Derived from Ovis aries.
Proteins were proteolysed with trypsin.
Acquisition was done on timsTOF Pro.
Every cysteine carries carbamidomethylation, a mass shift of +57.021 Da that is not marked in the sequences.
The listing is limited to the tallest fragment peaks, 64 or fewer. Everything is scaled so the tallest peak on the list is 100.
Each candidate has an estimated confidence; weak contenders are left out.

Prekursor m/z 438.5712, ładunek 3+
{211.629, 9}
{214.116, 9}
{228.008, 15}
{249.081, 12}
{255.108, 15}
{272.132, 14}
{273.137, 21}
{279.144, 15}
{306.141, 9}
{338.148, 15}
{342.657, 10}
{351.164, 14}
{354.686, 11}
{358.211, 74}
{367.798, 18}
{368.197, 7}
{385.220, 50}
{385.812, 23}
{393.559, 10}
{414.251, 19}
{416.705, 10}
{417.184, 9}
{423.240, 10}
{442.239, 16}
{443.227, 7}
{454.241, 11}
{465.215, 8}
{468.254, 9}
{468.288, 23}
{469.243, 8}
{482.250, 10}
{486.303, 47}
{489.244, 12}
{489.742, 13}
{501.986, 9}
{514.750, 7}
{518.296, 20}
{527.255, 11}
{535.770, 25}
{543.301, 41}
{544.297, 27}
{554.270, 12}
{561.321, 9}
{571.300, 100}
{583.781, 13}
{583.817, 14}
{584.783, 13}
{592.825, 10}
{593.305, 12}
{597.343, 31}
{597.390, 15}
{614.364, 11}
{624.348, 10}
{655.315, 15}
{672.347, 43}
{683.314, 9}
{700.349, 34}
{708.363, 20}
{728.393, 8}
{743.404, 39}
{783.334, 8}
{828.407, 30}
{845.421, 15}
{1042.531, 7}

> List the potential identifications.
RDLWEQKGGPK (confidence 0.99)

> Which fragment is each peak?
255.108 b2-NH3; 272.132 b2; 358.211 y4; 368.197 b3-NH3; 385.220 b3; 443.227 int. EQKG; 486.303 y5; 527.255 b9-NH3++; 535.770 b9++; 543.301 a4; 554.270 b4-NH3; 571.300 b4; 597.343 y6-NH3; 614.364 y6; 672.347 a5; 683.314 b5-NH3; 700.349 b5; 743.404 y7; 828.407 b6

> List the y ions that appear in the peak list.
y4, y5, y6 and y7.